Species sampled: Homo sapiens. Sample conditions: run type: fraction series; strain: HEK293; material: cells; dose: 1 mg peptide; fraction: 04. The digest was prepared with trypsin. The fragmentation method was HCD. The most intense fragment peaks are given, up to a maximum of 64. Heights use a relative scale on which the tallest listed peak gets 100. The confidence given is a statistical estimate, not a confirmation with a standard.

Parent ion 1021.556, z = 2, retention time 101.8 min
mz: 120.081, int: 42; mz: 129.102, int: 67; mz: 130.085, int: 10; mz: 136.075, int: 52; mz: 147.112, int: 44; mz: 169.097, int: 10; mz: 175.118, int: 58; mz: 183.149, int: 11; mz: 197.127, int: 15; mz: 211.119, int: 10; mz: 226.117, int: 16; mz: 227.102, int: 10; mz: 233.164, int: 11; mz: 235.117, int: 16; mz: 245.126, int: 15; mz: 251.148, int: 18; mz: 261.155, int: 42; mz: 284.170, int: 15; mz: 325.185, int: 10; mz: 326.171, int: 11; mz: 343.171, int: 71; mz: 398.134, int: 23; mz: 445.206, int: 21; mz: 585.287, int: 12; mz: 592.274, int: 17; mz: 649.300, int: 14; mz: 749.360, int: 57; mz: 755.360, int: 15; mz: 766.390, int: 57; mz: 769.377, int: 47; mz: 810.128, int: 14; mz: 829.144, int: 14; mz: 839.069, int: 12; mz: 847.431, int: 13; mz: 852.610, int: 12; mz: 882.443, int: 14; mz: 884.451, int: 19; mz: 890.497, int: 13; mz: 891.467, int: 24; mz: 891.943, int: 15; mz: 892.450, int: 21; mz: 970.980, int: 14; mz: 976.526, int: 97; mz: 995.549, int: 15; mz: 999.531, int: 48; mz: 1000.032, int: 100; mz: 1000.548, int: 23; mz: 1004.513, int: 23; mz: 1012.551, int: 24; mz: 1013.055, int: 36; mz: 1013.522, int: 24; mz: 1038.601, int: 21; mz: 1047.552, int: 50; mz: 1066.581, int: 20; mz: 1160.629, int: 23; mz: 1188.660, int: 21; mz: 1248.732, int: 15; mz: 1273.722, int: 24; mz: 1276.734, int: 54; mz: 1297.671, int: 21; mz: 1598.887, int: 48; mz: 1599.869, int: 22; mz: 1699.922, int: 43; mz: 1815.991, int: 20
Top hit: ARDTPVELLAPLPPYFSR
Est. probability: 0.90
Chemical formula: C95H148N24O26
Calculated monoisotopic mass: 2041.0997 Da
Protein: Mitochondrial mRNA pseudouridine synthase RPUSD3 (RPUSD3, Q6P087)
Organism: Homo sapiens
Precursor neutral mass: 2041.097 Da
Residues the ladder does not order: A1-D3, P5-E7, P11-L12, P13-S17
Peaks accounted for: 120.081: imm(F); 136.075: imm(Y); 169.097: int AP; 175.118: y1; 197.127: int PV; 211.119: b2-NH3; 245.126: y2-NH3; 326.171: int PVE; 343.171: b3; 592.274: int PPYFS; 749.360: y6-NH3; 766.390: y6; 769.377: b7; 976.526: y8; 995.549: b9; 1012.551: precursor-H2O++; 1013.055: precursor-NH3++; 1047.552: y9; 1066.581: b10; 1160.629: y10; 1248.732: a12; 1273.722: y11; 1276.734: b12; 1598.887: y14; 1699.922: y15